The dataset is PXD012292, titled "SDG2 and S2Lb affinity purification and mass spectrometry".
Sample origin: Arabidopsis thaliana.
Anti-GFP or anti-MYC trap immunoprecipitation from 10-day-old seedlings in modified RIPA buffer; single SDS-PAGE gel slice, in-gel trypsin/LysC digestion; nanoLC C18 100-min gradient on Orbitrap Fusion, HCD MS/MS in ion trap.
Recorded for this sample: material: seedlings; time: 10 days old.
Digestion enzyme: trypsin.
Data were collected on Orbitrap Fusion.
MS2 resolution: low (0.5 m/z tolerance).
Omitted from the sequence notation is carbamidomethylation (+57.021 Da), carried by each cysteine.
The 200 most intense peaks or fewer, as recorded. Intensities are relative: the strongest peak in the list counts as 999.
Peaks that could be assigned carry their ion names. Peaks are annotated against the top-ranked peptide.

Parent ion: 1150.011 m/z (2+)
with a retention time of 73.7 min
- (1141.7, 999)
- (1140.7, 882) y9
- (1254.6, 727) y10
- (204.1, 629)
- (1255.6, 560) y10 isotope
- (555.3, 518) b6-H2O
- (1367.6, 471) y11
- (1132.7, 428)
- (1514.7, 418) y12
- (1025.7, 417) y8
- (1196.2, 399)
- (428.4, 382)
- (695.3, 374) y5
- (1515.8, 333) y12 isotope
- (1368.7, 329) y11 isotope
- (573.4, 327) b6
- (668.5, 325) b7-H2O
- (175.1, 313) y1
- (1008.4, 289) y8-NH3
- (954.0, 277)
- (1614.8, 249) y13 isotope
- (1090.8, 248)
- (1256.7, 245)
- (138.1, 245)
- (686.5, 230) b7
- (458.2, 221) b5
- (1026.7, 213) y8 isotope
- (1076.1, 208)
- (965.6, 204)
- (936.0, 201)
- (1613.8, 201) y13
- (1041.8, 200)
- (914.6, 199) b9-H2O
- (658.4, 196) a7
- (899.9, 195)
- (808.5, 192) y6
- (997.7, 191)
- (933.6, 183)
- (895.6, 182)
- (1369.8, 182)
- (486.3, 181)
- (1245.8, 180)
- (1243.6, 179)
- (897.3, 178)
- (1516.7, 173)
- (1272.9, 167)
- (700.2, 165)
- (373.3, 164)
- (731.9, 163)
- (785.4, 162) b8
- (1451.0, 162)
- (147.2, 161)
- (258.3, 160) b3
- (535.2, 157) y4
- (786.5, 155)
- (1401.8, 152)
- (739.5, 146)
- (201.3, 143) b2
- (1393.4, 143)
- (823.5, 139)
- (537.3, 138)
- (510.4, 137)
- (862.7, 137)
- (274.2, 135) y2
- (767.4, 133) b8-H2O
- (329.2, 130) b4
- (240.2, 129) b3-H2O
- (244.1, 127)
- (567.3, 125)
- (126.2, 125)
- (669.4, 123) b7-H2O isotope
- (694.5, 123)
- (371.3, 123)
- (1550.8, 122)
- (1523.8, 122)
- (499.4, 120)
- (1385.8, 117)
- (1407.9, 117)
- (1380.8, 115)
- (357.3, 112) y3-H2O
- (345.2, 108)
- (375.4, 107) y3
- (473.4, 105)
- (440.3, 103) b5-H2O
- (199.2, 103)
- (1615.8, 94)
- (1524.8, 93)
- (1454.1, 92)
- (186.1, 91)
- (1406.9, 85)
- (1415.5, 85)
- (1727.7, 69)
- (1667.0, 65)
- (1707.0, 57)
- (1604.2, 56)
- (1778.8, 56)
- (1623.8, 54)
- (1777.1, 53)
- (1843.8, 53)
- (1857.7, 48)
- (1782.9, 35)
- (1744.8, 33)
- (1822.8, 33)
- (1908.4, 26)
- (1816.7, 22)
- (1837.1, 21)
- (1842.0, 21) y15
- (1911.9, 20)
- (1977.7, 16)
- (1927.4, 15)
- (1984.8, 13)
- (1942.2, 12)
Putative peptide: SIGAEDIVM(+15.99)LNN(+0.98)GCLCCTVR (confidence 0.98)
Monoisotopic mass: 2298.0113 Da
Bond coverage: 17 of 19